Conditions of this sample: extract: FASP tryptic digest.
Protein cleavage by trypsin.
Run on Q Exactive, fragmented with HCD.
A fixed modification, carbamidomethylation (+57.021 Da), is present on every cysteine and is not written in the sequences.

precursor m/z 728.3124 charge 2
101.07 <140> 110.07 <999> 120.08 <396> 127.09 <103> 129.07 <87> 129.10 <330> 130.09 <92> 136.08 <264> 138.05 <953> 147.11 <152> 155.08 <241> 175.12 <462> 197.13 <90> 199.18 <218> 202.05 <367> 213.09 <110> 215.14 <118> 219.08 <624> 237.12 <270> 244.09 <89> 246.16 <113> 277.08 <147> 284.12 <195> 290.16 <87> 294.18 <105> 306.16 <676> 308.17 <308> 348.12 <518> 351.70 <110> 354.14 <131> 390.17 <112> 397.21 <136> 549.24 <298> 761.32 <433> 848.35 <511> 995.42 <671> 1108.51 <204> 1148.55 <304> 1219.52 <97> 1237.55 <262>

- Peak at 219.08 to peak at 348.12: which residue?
  The observed gap, 129.04, agrees with the residue mass of glutamate (E), 129.04.

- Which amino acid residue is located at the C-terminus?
  Arginine, i.e. R.

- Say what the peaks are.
  175.12: y1 +R
306.16: y2 +M
549.24: y4 +QD
761.32: y6 +PD
848.35: y7 +S
995.42: y8 +F
1108.51: y9 +L
1237.55: y10 +E
219.08: b2 +AM(ox)
348.12: b3 +E
1219.52: y10-H2O
155.08: b2-CH4SO
284.12: b3-CH4SO
397.21: b4-CH4SO
213.09: internal PD
244.09: internal DQ
277.08: internal M(ox)E
390.17: internal M(ox)EL
101.07: imm Q
120.08: imm F

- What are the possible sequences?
  AM(ox)ELFSPDQDMR [firm, 99%]

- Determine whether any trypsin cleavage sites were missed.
  No missed sites.

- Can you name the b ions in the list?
  b2 and b3.